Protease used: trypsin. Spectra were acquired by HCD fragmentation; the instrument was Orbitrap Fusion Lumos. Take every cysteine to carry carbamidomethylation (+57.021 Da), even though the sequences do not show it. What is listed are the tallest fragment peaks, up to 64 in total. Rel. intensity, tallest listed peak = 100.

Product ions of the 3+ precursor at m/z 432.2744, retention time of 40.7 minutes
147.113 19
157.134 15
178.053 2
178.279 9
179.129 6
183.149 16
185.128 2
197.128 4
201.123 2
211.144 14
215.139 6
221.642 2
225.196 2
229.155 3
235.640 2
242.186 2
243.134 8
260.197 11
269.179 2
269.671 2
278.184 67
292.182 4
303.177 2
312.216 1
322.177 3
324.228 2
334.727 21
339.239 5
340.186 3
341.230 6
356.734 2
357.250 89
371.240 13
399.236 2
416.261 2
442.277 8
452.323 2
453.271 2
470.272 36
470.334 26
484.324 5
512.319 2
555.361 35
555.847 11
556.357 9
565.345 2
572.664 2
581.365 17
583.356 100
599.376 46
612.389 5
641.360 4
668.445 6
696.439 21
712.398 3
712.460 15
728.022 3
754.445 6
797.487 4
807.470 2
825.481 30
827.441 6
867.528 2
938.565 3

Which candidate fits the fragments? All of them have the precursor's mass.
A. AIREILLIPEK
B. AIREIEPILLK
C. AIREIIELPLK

Answer: C

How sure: very strong, 99%
Interpreted peaks:
| m/z | ion |
|---|---|
| 147.113 | y1 +K |
| 260.197 | y2 +L |
| 357.250 | y3 +P |
| 179.129 | y3^2 |
| 470.334 | y4 +L |
| 599.376 | y5 +E |
| 712.460 | y6 +I |
| 356.734 | y6^2 |
| 555.847 | y9^2 +REI |
| 612.389 | y10^2 +I |
| 185.128 | b2 +AI |
| 341.230 | b3 +R |
| 470.272 | b4 +E |
| 235.640 | b4^2 |
| 583.356 | b5 +I |
| 292.182 | b5^2 |
| 696.439 | b6 +I |
| 825.481 | b7 +E |
| 938.565 | b8 +L |
| 242.186 | y2-H2O |
| 339.239 | y3-H2O |
| 452.323 | y4-H2O |
| 581.365 | y5-H2O |
| 565.345 | b5-H2O |
| 807.470 | b7-H2O |
| 157.134 | a2 |
| 442.277 | a4 |
| 555.361 | a5 |
| 668.445 | a6 |
| 797.487 | a7 |
| 183.149 | internal LP-CO |
| 211.144 | internal LP |
| 215.139 | internal EI-CO |
| 243.134 | internal EI |
| 322.177 | internal ELP-H2O |
| 324.228 | internal LPL |
| 340.186 | internal ELP |
| 399.236 | internal IRE |
| 453.271 | internal IELP |
| 512.319 | internal IREI |